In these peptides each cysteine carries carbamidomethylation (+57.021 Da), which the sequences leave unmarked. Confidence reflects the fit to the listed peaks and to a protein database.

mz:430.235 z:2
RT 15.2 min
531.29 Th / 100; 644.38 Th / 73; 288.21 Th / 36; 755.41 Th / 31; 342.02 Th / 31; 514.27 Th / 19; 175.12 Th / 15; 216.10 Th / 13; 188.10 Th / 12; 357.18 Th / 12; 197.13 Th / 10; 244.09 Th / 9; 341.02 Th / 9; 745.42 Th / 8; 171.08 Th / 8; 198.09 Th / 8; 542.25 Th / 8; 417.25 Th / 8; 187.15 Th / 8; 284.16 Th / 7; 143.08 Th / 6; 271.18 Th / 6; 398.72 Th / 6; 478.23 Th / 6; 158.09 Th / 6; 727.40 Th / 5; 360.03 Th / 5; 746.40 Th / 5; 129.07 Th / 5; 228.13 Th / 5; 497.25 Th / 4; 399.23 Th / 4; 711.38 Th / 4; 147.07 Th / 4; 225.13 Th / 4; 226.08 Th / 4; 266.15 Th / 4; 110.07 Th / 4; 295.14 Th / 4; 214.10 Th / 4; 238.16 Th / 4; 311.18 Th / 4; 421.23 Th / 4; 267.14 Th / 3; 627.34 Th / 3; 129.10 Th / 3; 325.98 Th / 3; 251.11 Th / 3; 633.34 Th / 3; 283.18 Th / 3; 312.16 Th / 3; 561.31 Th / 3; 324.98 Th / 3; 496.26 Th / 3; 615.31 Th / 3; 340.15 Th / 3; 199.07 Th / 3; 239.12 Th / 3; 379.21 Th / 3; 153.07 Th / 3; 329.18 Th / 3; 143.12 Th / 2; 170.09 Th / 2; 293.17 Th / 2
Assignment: NTINEIR, 99%
Modified residues: none | Chemical formula: C35H62N12O13 | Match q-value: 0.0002 | Source protein: Lysophosphatidylcholine acyltransferase 2 (LPCAT2, G1SRK1) | Protein positions: 195-201 | Residues whose order the peaks leave open: none
Labelled peaks: y_1 (175.12), y_2 (288.21), y_3 (417.25), y_4 (531.29), y_4²⁺ (266.15), y_5 (644.38), y_6 (745.42), b_2 (216.10), b_3 (329.18), y_1-NH3 (158.09), y_2-NH3 (271.18), y_3-H2O (399.23), y_4-NH3 (514.27), y_5-NH3 (627.34), y_6-H2O (727.40), b_2-H2O (198.09), b_2-NH3 (199.07), b_3-H2O (311.18), b_3-NH3 (312.16), a_2 (188.10), precursor-H2O²⁺ (421.23), int NE-H2O (226.08), int NE (244.09), int INE (357.18)

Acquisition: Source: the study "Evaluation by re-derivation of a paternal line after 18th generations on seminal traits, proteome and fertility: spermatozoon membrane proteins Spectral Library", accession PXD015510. The specimen is from Oryctolagus cuniculus cuniculus. Pooled sperm membrane protein extracts resolved by 1D SDS-PAGE, 5 gel slices in-gel trypsin digested; nanoLC C18 30-min gradient on TripleTOF 5600, data-dependent acquisition for SWATH spectral library. Protein digestion was performed with trypsin. Run on TripleTOF 5600.